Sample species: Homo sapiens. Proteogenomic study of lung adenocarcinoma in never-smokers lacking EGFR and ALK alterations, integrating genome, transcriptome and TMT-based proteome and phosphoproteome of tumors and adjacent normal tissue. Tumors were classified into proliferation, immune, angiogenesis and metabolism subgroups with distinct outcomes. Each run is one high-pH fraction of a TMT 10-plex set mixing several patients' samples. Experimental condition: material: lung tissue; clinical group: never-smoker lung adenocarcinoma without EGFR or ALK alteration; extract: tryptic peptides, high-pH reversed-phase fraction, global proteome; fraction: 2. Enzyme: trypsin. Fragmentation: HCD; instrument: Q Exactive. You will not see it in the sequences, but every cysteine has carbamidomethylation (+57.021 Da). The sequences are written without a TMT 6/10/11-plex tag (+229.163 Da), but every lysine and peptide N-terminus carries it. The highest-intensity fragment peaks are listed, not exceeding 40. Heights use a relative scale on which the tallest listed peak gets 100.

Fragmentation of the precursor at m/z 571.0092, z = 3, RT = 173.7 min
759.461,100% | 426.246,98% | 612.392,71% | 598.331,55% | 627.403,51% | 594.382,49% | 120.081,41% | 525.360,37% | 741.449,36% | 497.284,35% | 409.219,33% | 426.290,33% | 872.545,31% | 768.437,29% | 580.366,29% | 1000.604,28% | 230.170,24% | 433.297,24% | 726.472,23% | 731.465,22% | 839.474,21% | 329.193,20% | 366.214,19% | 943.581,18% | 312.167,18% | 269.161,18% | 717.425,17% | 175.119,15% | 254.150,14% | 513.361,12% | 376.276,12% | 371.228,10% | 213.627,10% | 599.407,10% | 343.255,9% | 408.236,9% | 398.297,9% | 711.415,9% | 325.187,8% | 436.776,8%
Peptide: PVVSFIAGLTAPPGR
ID confidence: 99%
Molecular formula: C77[13C]4H132N19[15N]O20
Theoretical neutral mass: 1710.0031 Da
Precursor error: +1.5 ppm
Share of listed intensity explained: 76%
Cleavages seen: 12 of 14
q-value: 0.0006
Protein: Succinate--CoA ligase [ADP/GDP-forming] subunit alpha, mitochondrial (SUCLG1, P53597)
Residues: 281-295
Organism: Homo sapiens
Observed mass: 1710.006 Da
Residues whose order the peaks leave open: P1-V2, P13-G14
Fragment annotation: 759.461 is b5, 426.246 is y4, 612.392 is b4, 598.331 is y6, 594.382 is b4-H2O, 120.081 is imm. F, 525.360 is b3, 741.449 is b5-H2O, 497.284 is y5, 409.219 is y4-NH3, 426.290 is b2, 872.545 is b6, 768.437 is y8, 1000.604 is b8, 230.170 is cleaved tag, 731.465 is a5, 839.474 is y9, 329.193 is y3, 943.581 is b7, 312.167 is y3-NH3, 175.119 is y1, 213.627 is y4^2+, 408.236 is y4-H2O, 398.297 is a2, 711.415 is y7